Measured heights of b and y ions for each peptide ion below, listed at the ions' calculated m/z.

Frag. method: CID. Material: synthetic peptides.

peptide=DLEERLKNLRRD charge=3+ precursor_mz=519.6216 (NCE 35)
moz 358.1609 rel_int 25 label b3
moz 401.2381 rel_int 100 label y6^2+
moz 442.7455 rel_int 69 label b7^2+
moz 499.7669 rel_int 12 label b8^2+
moz 634.3595 rel_int 12 label b10^2+

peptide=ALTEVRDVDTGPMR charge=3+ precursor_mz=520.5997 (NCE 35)
moz 175.1190 rel_int 1 label y1
moz 185.1284 rel_int 5 label b2
moz 281.1443 rel_int 2 label y5^2+
moz 286.1761 rel_int 1 label b3
moz 338.6578 rel_int 5 label y6^2+
moz 393.2112 rel_int 1 label b7^2+
moz 403.2122 rel_int 6 label y3
moz 415.2187 rel_int 2 label b4
moz 442.7455 rel_int 12 label b8^2+
moz 460.2337 rel_int 7 label y4
moz 500.2589 rel_int 12 label b9^2+
moz 514.2871 rel_int 100 label b5
moz 550.7828 rel_int 6 label b10^2+
moz 561.2814 rel_int 9 label y5
moz 573.2902 rel_int 6 label y10^2+
moz 579.2935 rel_int 3 label b11^2+
moz 637.8115 rel_int 7 label y11^2+
moz 676.3083 rel_int 12 label y6
moz 688.3354 rel_int 67 label y12^2+
moz 785.4152 rel_int 2 label b7
moz 884.4836 rel_int 1 label b8
moz 999.5106 rel_int 1 label b9

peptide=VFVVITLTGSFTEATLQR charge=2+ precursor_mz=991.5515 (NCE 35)
moz 303.1775 rel_int 8 label y2
moz 346.2125 rel_int 5 label b3
moz 416.2616 rel_int 24 label y3
moz 445.2809 rel_int 5 label b4
moz 517.3093 rel_int 38 label y4
moz 526.7722 rel_int 3 label y9^2+
moz 555.2829 rel_int 6 label y10^2+
moz 558.3650 rel_int 9 label b5
moz 588.3464 rel_int 40 label y5
moz 605.8068 rel_int 3 label y11^2+
moz 659.4127 rel_int 10 label b6
moz 662.3488 rel_int 3 label y12^2+
moz 712.8726 rel_int 4 label y13^2+
moz 717.3890 rel_int 31 label y6
moz 769.4147 rel_int 5 label y14^2+
moz 772.4968 rel_int 15 label b7
moz 818.4366 rel_int 52 label y7
moz 818.9489 rel_int 21 label y15^2+
moz 868.4831 rel_int 8 label y16^2+
moz 873.5444 rel_int 25 label b8
moz 930.5659 rel_int 19 label b9
moz 942.0173 rel_int 8 label y17^2+
moz 965.5051 rel_int 32 label y8
moz 1017.5979 rel_int 8 label b10
moz 1052.5371 rel_int 48 label y9
moz 1109.5586 rel_int 100 label y10
moz 1164.6664 rel_int 6 label b11
moz 1210.6062 rel_int 68 label y11
moz 1265.7140 rel_int 15 label b12
moz 1323.6903 rel_int 16 label y12
moz 1394.7566 rel_int 10 label b13
moz 1424.7380 rel_int 14 label y13
moz 1465.7937 rel_int 23 label b14
moz 1537.8220 rel_int 4 label y14
moz 1566.8414 rel_int 10 label b15
moz 1636.8905 rel_int 1 label y15
moz 1679.9254 rel_int 4 label b16
moz 1807.9840 rel_int 7 label b17

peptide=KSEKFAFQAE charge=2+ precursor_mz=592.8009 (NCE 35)
moz 216.1343 rel_int 3 label b2
moz 219.0975 rel_int 26 label y2
moz 310.6738 rel_int 2 label b5^2+
moz 345.1768 rel_int 11 label b3
moz 346.1923 rel_int 6 label b6^2+
moz 347.1561 rel_int 28 label y3
moz 419.7265 rel_int 9 label b7^2+
moz 420.7162 rel_int 4 label y7^2+
moz 473.2718 rel_int 40 label b4
moz 483.7558 rel_int 27 label b8^2+
moz 485.2375 rel_int 7 label y8^2+
moz 494.2245 rel_int 46 label y4
moz 519.2744 rel_int 58 label b9^2+
moz 528.7535 rel_int 24 label y9^2+
moz 565.2617 rel_int 27 label y5
moz 620.3402 rel_int 20 label b5
moz 691.3774 rel_int 43 label b6
moz 712.3301 rel_int 14 label y6
moz 838.4457 rel_int 53 label b7
moz 840.4250 rel_int 18 label y7
moz 966.5043 rel_int 55 label b8
moz 969.4677 rel_int 20 label y8
moz 1037.5415 rel_int 9 label b9
moz 1056.4996 rel_int 100 label y9